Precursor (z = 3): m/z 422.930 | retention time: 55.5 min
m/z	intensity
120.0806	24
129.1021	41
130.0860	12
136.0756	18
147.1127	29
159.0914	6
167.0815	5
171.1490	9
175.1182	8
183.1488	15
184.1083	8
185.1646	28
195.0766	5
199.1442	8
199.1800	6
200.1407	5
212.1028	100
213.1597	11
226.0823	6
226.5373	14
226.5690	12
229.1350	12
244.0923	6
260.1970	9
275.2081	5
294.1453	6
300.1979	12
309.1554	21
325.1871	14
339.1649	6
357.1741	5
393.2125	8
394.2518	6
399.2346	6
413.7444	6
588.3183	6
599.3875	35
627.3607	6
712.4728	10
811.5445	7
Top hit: ENLVVLPNLKK (confidence 99%)
Modifications: none | Chemical formula: C58H103N15O16 | Calculated monoisotopic mass: 1265.7707 Da | Share of listed intensity explained: 34% | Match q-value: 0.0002 | Order not shown by the fragments: E1-N2, P7-L9
Identified fragments: y1-H2O = 129.1021, y5 = 599.3875, y1 = 147.1127, internal LPN = 325.1871, y5^2+ = 300.1979, y1-NH3 = 130.0860, y6 = 712.4728, y7 = 811.5445, b2-H2O = 226.0823, b3-H2O = 339.1649, b2 = 244.0923, b3 = 357.1741, y2 = 275.2081

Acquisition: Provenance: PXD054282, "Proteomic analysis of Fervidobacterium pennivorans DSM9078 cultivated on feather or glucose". The sample comes from Fervidobacterium pennivorans DSM 9078. Protein cleavage by trypsin. Instrument of acquisition: Orbitrap Exploris 480.